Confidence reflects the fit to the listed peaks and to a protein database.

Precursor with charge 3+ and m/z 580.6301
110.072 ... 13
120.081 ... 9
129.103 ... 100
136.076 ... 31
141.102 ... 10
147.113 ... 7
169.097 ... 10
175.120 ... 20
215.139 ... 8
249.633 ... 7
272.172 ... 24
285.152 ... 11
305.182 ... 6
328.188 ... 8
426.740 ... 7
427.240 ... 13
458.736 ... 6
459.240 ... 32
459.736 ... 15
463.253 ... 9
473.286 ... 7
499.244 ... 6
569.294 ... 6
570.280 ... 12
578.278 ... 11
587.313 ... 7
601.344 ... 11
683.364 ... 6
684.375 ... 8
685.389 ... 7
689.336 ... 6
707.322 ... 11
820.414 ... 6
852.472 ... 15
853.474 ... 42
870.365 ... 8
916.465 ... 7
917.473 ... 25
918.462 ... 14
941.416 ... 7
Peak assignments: y1 +K at 147.113 | y3 +GT at 305.182 | y5 +GT at 463.253 | y6 +D at 578.278 | y7 +E at 707.322 | y9 +AY at 941.416 | y1-H2O at 129.103 | b4-NH3 at 499.244 | b4-H2O^2+ at 249.633 | b5-H2O at 569.294 | b5-NH3 at 570.280 | b5-H2O^2+ at 285.152 | b6-NH3 at 683.364 | b8-NH3 at 853.474 | b8-NH3^2+ at 427.240 | immonium H at 110.072 | immonium Y at 136.076
Possible sequences:
* QIHHALVAYEDGTGTK [90%]
Mods: none
Molecular formula: C76H118N22O25
Backbone bonds with an ion: 6 of 15
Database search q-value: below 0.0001
Source protein: Putative cryptochrome DASH, mitochondrial (cry, Q7SI68)
Position in protein: 316-331
Protein's organism: Neurospora crassa
Neutral mass: 1738.868 Da
Order taken from the database: Q1-V7, A8-Y9, G12-T13, G14-T15

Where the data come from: Sampled organism(s): Neurospora crassa. The digesting enzyme was trypsin. The spectra were recorded on Q Exactive.